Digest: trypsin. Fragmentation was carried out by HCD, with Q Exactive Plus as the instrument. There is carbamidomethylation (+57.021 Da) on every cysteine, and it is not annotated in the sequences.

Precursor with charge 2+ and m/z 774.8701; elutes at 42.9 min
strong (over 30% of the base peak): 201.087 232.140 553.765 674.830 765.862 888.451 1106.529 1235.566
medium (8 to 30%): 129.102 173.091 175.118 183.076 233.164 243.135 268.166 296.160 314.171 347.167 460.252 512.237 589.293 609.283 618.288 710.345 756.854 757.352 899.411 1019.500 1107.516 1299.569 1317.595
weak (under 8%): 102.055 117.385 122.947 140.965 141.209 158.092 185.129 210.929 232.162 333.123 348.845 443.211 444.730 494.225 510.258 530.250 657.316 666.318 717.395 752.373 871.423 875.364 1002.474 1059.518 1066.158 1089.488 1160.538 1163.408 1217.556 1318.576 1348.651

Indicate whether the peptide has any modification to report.
No, none.

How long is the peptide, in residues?
A total of 14 residues.

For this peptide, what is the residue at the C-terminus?
Arginine [R].

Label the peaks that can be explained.
102.055: a_1
158.092: y_1-17
173.091: a_2
175.118: y_1
183.076: b_2-18
185.129: internal AI
201.087: b_2
232.140: y_2
243.135: internal IE
296.160: b_3-18
314.171: b_3
333.123: internal SMN
347.167: y_3
443.211: b_4
444.730: y_8^2+
460.252: y_4
512.237: b_5-18
530.250: b_5
553.765: y_10^2+
589.293: y_5
609.283: y_11-18^2+
618.288: y_11^2+
666.318: y_12-17^2+
674.830: y_12^2+
710.345: y_13^2+
717.395: y_6
765.862: precursor-18^2+
871.423: y_8-17
888.451: y_8
1002.474: y_9-17
1019.500: y_9
1089.488: b_10
1106.529: y_10
1217.556: y_11-18
1235.566: y_11
1317.595: b_12
1348.651: y_12

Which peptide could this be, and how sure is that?
EAIESMNGKELDGR, probability 99%

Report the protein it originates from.
RRM domain-containing protein (AXG93_3562s1000, A0A176WRZ2), residues 102 to 115; the same sequence is also encoded elsewhere (other genes: 2).